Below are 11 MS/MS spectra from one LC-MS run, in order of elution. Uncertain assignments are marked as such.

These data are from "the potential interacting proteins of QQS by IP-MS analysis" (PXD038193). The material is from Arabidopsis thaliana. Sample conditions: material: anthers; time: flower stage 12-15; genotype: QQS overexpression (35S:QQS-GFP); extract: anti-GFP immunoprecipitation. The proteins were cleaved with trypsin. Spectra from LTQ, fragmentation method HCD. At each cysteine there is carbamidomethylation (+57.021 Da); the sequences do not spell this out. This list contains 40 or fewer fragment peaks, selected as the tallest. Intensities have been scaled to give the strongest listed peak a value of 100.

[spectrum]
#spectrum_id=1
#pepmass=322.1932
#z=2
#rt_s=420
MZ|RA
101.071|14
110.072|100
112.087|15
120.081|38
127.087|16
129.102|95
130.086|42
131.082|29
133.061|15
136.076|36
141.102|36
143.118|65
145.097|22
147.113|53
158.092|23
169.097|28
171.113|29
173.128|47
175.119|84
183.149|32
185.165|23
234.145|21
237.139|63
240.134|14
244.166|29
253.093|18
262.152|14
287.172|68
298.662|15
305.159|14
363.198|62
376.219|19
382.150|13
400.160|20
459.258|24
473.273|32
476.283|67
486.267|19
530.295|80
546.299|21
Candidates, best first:
1. IGPAASK, probability 0.90
Fragment assignments: y1-H2O = 129.102 | y1-NH3 = 130.086 | a2 = 143.118 | y1 = 147.113 | b2 = 171.113 | y2 = 234.145 | y5²⁺ = 237.139 | PAA internal = 240.134 | y3-H2O = 287.172 | y4 = 376.219 | y5 = 473.273 | y6 = 530.295

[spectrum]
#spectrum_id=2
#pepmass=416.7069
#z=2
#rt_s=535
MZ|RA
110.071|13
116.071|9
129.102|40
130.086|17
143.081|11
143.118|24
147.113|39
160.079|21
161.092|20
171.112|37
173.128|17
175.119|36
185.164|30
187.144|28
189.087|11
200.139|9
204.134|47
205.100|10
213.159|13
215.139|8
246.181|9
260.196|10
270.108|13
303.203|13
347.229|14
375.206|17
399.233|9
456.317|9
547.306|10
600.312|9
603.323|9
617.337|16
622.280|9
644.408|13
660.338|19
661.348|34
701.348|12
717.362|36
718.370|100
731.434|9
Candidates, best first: no peptide assigned

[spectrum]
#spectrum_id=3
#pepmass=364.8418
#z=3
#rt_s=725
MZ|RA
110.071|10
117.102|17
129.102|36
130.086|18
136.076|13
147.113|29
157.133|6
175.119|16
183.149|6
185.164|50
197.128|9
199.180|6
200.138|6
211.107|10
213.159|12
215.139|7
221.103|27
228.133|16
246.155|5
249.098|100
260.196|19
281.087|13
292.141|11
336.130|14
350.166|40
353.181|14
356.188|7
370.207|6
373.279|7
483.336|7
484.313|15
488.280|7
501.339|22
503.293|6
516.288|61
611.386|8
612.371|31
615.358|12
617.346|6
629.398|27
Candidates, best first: no peptide assigned

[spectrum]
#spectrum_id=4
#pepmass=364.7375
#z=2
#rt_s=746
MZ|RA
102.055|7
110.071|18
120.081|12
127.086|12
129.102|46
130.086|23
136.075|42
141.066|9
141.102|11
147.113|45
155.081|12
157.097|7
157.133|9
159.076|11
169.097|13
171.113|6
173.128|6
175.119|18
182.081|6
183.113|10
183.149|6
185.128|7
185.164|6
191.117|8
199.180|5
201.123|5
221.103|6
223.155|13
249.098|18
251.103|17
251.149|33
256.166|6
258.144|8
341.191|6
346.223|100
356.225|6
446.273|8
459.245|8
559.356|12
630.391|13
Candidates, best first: no peptide assigned

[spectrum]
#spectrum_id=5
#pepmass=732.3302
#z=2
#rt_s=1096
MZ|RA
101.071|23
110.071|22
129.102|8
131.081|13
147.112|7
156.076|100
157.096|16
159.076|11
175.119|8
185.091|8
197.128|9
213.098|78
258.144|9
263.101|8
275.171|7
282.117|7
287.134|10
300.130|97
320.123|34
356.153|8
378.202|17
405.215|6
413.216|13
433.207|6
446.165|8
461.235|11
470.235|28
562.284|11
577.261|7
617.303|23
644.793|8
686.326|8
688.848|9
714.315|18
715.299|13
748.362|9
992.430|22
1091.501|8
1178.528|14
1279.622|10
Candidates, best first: none found

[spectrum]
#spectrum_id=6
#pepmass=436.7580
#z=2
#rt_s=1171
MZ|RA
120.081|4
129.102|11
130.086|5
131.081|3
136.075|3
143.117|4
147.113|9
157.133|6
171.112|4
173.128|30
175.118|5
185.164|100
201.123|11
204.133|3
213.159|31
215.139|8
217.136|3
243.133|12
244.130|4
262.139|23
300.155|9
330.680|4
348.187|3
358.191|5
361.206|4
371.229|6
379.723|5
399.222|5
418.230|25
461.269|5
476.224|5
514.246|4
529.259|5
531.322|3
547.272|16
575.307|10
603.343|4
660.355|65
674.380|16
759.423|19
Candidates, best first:
1. IVLEGVDK, probability 0.98
Fragment assignments: y1-H2O = 129.102 | y1-NH3 = 130.086 | y1 = 147.113 | a2 = 185.164 | b2 = 213.159 | LE-CO internal = 215.139 | LE internal = 243.133 | y2-H2O = 244.130 | y2 = 262.139 | LEG internal = 300.155 | y6²⁺ = 330.680 | y3 = 361.206 | VLEG internal = 399.222 | y4 = 418.230 | y5-H2O = 529.259 | y5 = 547.272 | y6 = 660.355 | y7 = 759.423

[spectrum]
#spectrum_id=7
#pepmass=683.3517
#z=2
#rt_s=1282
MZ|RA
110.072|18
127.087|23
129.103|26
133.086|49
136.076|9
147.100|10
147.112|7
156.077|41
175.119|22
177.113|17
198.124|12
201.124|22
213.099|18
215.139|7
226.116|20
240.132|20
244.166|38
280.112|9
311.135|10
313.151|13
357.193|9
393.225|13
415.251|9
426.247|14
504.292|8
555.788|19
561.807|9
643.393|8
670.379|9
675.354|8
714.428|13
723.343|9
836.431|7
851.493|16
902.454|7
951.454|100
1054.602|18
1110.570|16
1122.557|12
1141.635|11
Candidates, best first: no peptide assigned

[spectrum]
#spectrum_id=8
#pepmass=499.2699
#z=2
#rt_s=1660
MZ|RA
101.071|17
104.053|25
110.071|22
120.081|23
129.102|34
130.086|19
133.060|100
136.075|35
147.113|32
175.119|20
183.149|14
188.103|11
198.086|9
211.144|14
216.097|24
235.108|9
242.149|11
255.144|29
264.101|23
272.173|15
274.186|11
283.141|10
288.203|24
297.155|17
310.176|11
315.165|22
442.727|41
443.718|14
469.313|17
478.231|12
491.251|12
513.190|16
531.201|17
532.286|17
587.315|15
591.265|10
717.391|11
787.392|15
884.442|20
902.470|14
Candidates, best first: none found

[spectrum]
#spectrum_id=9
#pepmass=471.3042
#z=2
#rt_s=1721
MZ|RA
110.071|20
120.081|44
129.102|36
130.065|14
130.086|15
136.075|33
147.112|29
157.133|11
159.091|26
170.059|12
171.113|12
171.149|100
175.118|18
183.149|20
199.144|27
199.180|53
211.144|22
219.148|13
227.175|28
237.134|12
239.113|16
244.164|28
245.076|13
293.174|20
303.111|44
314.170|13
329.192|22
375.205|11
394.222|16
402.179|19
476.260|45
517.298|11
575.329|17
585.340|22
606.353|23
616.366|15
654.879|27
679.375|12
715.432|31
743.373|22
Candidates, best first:
1. LLVVVAAEK, probability 0.80
Fragment assignments: y1-H2O = 129.102 | y1-NH3 = 130.086 | y1 = 147.112 | a2 = 199.180 | b2 = 227.175 | y5 = 517.298 | y6 = 616.366 | y7 = 715.432

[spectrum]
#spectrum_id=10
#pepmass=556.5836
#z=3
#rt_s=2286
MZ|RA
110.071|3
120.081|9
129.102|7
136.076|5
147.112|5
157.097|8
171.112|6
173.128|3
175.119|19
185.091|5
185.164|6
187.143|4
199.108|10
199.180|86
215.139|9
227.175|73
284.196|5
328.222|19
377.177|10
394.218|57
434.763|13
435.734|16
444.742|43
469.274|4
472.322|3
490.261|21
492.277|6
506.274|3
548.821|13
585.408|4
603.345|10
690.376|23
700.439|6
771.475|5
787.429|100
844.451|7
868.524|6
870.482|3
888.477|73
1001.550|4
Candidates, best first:
1. TVPLPFNYDEDDDK, probability 0.35
2. KSEENAGETEESTEK, probability 0.10
Fragment assignments (best match): imm F = 120.081 | y1-H2O = 129.102 | imm Y = 136.076 | y1 = 147.112 | a2 = 173.128

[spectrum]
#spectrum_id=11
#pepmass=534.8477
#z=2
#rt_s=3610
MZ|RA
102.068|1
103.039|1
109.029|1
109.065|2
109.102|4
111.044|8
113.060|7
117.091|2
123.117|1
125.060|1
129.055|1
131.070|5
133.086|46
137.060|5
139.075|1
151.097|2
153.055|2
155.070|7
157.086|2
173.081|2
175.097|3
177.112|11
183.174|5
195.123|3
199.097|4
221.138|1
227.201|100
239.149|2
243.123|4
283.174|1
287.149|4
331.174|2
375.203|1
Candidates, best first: no confident match